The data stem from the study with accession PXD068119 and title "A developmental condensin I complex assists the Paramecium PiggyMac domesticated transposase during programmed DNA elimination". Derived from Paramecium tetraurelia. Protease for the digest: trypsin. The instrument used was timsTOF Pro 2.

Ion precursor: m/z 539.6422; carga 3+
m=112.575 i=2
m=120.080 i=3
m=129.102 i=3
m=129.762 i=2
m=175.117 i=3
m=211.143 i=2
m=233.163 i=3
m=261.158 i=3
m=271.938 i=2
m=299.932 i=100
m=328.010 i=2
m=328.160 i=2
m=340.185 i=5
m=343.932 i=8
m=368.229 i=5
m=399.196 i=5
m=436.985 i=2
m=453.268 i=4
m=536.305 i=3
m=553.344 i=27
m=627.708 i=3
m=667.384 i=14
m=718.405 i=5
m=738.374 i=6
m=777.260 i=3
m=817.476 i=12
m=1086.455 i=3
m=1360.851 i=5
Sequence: (cam)-VNGAPIELVNPAPLR
P(correct): 40%
Ion assignments: {"129.102": "a1", "175.117": "y1", "328.160": "b3", "340.185": "PIE internal", "368.229": "y3-NH3", "399.196": "b4", "453.268": "PIEL internal", "553.344": "y5", "667.384": "y6", "738.374": "b7"}